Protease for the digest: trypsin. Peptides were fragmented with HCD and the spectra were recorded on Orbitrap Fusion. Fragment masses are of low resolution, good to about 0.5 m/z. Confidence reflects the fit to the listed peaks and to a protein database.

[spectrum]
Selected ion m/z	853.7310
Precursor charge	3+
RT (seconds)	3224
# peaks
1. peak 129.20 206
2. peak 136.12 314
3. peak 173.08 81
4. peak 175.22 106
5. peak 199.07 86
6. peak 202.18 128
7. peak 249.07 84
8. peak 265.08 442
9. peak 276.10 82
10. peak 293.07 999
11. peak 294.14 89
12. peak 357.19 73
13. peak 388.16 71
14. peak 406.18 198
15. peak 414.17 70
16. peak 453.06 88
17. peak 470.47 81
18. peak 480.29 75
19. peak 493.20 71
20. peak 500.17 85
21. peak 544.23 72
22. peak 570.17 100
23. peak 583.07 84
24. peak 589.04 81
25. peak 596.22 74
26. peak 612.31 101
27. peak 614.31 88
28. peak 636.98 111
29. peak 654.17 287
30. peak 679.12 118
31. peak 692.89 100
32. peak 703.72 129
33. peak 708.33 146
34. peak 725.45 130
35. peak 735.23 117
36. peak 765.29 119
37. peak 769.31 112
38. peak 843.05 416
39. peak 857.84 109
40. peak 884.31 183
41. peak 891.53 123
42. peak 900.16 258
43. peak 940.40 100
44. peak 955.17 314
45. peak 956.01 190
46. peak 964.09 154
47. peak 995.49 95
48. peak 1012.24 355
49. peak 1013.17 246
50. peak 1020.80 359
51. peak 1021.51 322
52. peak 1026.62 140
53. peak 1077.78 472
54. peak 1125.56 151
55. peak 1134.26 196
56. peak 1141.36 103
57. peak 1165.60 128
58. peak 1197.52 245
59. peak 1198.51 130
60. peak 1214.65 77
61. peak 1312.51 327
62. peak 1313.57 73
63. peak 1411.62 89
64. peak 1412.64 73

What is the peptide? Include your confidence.
- YEIINQNGCLVDGKQDDSSSAFR (99%)

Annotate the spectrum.
* 136.12 = immonium Y
* 265.08 = a2
* 293.07 = b2
* 388.16 = b3-H2O
* 406.18 = b3
* 480.29 = y4
* 654.17 = y6
* 765.29 = b14-H2O++
* 769.31 = y7
* 843.05 = y16++
* 884.31 = y8
* 900.16 = y17++
* 964.09 = y18++
* 1012.24 = y9
* 1013.17 = y9 iso1
* 1020.80 = y19++
* 1077.78 = y20++
* 1134.26 = y21++
* 1197.52 = y11
* 1312.51 = y12
* 1313.57 = y12 iso1
* 1411.62 = y13
* 1412.64 = y13 iso1

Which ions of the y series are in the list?
y4, y6, y7, y8, y9, y11, y12, y13, y16, y17, y18, y19, y20 and y21.

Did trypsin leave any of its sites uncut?
Missed cleavages: 1; C-terminal to K14.

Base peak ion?
The ion observed at m/z 293.07 is b2. It represents the first 2 residues (YE), charge 1+.